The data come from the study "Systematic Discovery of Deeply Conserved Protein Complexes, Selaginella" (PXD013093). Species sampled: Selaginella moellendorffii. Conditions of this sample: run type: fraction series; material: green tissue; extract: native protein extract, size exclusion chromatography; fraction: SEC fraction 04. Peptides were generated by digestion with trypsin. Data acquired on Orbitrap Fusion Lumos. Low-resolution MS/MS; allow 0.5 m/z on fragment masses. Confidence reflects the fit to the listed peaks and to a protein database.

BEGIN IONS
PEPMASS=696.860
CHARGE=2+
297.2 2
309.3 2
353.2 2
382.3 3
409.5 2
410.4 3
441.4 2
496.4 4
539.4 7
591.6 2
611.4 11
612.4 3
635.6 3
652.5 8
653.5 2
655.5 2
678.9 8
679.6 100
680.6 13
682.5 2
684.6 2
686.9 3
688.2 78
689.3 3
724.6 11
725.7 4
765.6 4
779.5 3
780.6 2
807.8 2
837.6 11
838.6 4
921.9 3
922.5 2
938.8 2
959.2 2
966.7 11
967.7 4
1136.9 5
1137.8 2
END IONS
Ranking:
#1 QQGLELLDSFSR, probability 0.99
Modifications: none | Monoisotopic mass: 1391.7045 Da | Intensity explained: 49% | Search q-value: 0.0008 | Observed mass: 1391.705 Da | Residues whose order the peaks leave open: G3-L4, S9-R12
Labelled peaks: {"496.4": "y4", "611.4": "y5", "724.6": "y6", "837.6": "y7", "966.7": "y8", "1136.9": "y10", "410.4": "b4-NH3", "539.4": "b5-NH3", "652.5": "b6-NH3", "765.6": "b7-NH3", "688.2": "precursor-H2O++", "612.4": "y5 13C", "653.5": "b6-NH3 13C", "725.7": "y6 13C", "838.6": "y7 13C", "1137.8": "y10 13C"}